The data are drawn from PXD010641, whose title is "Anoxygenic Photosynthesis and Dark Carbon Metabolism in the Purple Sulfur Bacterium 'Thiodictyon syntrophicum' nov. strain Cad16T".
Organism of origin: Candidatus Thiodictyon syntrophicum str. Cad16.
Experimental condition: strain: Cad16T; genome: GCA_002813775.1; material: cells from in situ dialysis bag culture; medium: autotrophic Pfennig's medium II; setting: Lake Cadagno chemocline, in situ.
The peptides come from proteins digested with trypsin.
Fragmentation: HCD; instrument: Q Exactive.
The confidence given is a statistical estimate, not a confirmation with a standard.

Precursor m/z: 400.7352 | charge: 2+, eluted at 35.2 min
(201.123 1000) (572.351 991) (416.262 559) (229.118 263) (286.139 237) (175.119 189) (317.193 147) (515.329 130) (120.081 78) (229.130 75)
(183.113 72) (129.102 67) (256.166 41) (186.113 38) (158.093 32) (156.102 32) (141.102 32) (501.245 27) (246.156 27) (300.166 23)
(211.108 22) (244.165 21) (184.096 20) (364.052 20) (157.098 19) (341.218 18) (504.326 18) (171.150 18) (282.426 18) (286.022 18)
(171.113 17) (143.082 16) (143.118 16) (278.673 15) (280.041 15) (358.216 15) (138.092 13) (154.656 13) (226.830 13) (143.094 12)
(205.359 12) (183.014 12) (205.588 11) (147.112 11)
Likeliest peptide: DLGVVAAR
Match probability: 0.99
Modifications: none; Calculated monoisotopic mass: 799.4552 Da; Precursor error: +0.8 ppm; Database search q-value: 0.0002; From protein: Pyruvate ferredoxin oxidoreductase (porA, A0A2K8U5B3); Position in protein: 408-415; Protein's organism: Candidatus Thiodictyon; Measured neutral mass: 799.456 Da; Residues whose order the peaks leave open: D1-L2
Peak annotations: 201.12: a2 | 572.35: y6 | 416.26: y4 | 229.12: b2 | 286.14: b3 | 175.12: y1 | 317.19: y3 | 515.33: y5 | 229.13: y2-NH3 | 129.10: GV-CO internal | 256.17: GVV internal | 158.09: y1-NH3 | 246.16: y2 | 300.17: y3-NH3 | 211.11: b2-H2O | 157.10: GV internal | 341.22: VVAA internal | 171.11: LG internal | 143.08: AA internal | 143.12: LG-CO internal